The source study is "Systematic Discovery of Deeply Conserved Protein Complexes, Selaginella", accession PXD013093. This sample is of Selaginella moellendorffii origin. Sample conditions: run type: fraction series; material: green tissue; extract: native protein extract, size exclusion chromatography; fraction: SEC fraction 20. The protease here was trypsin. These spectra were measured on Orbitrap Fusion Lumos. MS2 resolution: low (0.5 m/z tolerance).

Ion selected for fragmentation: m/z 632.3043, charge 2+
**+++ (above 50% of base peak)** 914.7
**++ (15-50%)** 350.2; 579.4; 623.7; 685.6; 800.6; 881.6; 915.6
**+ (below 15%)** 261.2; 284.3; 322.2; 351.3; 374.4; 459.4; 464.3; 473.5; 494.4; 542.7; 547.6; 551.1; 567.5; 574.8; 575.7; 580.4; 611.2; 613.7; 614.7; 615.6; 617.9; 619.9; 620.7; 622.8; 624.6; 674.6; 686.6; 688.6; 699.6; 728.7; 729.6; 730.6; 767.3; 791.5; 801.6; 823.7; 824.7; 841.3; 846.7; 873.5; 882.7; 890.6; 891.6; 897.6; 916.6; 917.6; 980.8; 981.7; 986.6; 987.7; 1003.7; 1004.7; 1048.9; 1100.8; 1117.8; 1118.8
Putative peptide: YWNDPDVLNK
Reliability: very high
Elemental formula: C58H82N14O18 | Monoisotopic mass: 1262.5932 Da | Precursor error: +0.7 ppm | Share of listed intensity explained: 70% | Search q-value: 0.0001 | Precursor neutral mass: 1262.594 Da
Peak identities: 261.2 is y2 | 322.2 is a2 | 350.2 is b2 | 351.3 is b2 M+1 | 374.4 is y3 | 464.3 is b3 | 473.5 is y4 | 551.1 is y9 2+ | 579.4 is b4 | 580.4 is b4 M+1 | 623.7 is prec-H2O 2+ | 685.6 is y6 | 686.6 is y6 M+1 | 791.5 is b6 | 800.6 is y7 | 801.6 is y7 M+1 | 873.5 is b7-NH3 | 890.6 is b7 | 891.6 is b7 M+1 | 897.6 is y8-NH3 | 914.7 is y8 | 915.6 is y8 M+1 | 986.6 is b8-NH3 | 1003.7 is b8 | 1004.7 is b8 M+1 | 1117.8 is b9 | 1118.8 is b9 M+1